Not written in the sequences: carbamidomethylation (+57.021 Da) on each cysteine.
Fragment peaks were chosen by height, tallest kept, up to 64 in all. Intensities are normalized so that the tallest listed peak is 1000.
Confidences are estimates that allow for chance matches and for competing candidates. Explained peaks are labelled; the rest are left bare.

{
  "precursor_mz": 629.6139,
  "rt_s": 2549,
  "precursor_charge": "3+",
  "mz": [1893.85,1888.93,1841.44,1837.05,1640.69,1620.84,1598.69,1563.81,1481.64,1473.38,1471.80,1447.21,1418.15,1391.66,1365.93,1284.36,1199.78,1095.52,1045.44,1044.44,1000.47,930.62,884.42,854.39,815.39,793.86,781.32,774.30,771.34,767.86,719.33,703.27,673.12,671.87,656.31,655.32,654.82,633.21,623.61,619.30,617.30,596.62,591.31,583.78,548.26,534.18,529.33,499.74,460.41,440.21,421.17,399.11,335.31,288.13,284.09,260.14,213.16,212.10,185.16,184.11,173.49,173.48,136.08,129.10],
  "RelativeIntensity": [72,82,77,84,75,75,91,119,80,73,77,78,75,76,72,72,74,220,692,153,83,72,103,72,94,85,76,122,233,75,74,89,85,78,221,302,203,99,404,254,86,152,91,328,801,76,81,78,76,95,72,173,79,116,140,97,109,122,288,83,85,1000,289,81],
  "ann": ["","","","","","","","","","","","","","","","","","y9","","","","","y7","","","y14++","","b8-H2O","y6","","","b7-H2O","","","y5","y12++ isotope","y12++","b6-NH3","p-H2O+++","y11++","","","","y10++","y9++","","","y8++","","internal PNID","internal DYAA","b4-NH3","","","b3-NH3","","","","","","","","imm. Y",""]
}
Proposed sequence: QGDDYAAAPNIDHSQER (99%)
PTMs: none
Monoisotopic mass: 1885.8191 Da
Precursor mass error: +0.4 ppm
Bond coverage: 9 of 16
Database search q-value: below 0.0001
From protein: Alpha-amylase (CHLRE_08g362450v5, A0A2K3DGK5)
Residues: 436-452
Taxon: Chlamydomonas reinhardtii
Residues the ladder does not order: Q1-D3, D4-Y5, H13-R17

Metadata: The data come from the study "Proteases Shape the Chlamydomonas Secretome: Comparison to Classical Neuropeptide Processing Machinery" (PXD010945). The sample was taken from Chlamydomonas reinhardtii. Recorded for this sample: material: soluble secretome of mating gametes; extract: SDS-PAGE gel slice, tryptic digest. Digestion enzyme: trypsin. Spectra were acquired by HCD fragmentation; the instrument was Orbitrap Fusion.